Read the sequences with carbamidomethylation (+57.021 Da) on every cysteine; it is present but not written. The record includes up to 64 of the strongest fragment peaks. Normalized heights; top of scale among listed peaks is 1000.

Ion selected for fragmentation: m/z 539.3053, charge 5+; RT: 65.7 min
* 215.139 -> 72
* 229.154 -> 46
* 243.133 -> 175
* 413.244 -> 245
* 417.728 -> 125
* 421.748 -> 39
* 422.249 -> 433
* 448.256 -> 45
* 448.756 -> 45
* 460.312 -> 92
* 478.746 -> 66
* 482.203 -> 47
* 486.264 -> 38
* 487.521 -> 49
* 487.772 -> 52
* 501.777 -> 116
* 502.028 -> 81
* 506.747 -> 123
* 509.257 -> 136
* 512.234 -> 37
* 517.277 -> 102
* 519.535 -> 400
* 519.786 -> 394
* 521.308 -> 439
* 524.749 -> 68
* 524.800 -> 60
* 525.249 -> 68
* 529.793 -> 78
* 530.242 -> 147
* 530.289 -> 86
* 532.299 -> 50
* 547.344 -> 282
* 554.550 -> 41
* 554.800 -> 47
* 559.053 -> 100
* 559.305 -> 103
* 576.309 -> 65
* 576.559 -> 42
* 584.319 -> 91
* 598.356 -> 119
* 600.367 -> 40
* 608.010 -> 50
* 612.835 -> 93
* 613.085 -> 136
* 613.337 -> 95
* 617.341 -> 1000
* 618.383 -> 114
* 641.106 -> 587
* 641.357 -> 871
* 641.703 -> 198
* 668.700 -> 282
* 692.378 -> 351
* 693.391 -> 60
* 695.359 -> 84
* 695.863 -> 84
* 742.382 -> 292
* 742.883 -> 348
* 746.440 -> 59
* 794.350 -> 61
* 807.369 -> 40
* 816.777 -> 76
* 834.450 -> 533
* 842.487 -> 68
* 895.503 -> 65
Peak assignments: y9-H2O++ = 413.244, y9++ = 422.249, y4+ = 460.312, y5+ = 547.344, b16+++ = 584.319, y6-H2O+ = 600.367, b17+++ = 617.341, y6+ = 618.383, b19+++ = 668.700, b20+++ = 692.378, y8+ = 746.440, b24+++ = 816.777
Candidate sequences:
#1 IDIRAIREKEASGVPDVPGAASSKLL (0.90)
Modifications: none
Chemical formula: C117H202N34O38
Calculated mass: 2691.4919 Da
Error: -0.7 ppm
Share of listed intensity explained: 29%
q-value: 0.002
Neutral mass: 2691.490 Da

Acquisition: The specimen is from Chlamydomonas reinhardtii. Native lysate fractionated on BioSep SEC-s-4000; fractions crosslinked with 0.5 mM DSSO for 1 h, ultrafiltered, reduced/alkylated, digested with trypsin or chymotrypsin, C18 desalted; Orbitrap Fusion Lumos, 135 min data-dependent MS2 (CID) and MS3 (HCD) crosslink method. Sample details: run type: fraction series; strain: UTEX 90; material: whole-cell native extract; treatment: DSSO crosslinking (0.5 mM, 1 hour); extract: size exclusion chromatography fraction of native extract; fraction: SEC fraction 10. The proteins had been digested by chymotrypsin. Instrument = Orbitrap Fusion Lumos; fragmentation = CID.